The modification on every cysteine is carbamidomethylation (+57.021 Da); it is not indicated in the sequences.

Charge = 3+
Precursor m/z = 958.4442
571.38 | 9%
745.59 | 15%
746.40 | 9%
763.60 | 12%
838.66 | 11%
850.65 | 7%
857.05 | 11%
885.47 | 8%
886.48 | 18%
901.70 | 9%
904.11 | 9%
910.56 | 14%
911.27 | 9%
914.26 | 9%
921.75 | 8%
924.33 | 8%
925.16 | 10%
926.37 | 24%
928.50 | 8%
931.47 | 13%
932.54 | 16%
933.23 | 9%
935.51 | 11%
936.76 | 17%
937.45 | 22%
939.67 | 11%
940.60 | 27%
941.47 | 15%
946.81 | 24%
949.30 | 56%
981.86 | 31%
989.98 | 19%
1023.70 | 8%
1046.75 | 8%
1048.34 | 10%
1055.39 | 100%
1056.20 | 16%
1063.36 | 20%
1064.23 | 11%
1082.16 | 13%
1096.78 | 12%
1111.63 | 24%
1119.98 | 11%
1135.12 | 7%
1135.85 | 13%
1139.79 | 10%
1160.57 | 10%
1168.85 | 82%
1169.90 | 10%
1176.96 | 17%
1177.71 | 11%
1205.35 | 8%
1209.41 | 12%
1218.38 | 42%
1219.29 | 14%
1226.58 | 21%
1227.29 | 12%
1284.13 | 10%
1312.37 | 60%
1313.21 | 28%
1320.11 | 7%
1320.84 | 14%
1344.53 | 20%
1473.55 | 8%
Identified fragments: -
Suggested sequence: not identified
Measured neutral mass: 2872.311 Da

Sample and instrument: Sample organism: Homo sapiens. Instrument = LTQ FT. Fragments were measured at unit resolution, so match them within 0.5 m/z.